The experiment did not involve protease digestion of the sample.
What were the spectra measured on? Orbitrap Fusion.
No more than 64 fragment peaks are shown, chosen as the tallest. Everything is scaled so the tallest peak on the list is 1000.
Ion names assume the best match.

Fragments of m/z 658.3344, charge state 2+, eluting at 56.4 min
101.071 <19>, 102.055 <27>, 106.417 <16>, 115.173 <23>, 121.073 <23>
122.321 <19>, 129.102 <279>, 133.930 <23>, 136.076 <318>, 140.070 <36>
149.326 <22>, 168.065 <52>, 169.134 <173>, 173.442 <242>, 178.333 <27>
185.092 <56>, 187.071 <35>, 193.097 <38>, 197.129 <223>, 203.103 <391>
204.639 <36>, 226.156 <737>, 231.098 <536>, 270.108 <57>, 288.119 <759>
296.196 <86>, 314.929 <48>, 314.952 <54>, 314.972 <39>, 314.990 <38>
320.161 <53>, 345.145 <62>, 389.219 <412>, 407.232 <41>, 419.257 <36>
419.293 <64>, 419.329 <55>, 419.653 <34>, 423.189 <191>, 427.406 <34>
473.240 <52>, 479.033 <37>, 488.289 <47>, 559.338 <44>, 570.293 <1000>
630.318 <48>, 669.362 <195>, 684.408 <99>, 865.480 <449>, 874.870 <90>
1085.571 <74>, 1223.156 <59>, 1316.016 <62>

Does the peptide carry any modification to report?
Modifications to report: none.

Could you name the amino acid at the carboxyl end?
Residue: tyrosine (Y).

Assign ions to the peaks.
immonium E = 102.055; immonium Y = 136.076; int. PV-28 = 169.134; int. EG = 187.071; int. PV = 197.129; a2 = 203.103; int. PK = 226.156; b2 = 231.098; b3-18 = 270.108; b3 = 288.119; int. PVV = 296.196; y2 = 345.145; int. PKY = 389.219; y3 = 473.240; int. VPKY = 488.289; y4 = 570.293; y5 = 669.362; int. PVVPKY = 684.408; y7 = 865.480; y9 = 1085.571

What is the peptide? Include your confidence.
TEGYPVVPKYY 99%

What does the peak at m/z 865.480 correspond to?
The ion observed at m/z 865.480 is y7. It represents the last 7 residues (PVVPKYY), charge 1+.

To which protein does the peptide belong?
Phosphorylase b kinase regulatory subunit beta (PHKB, Q93100), residues 400 to 410.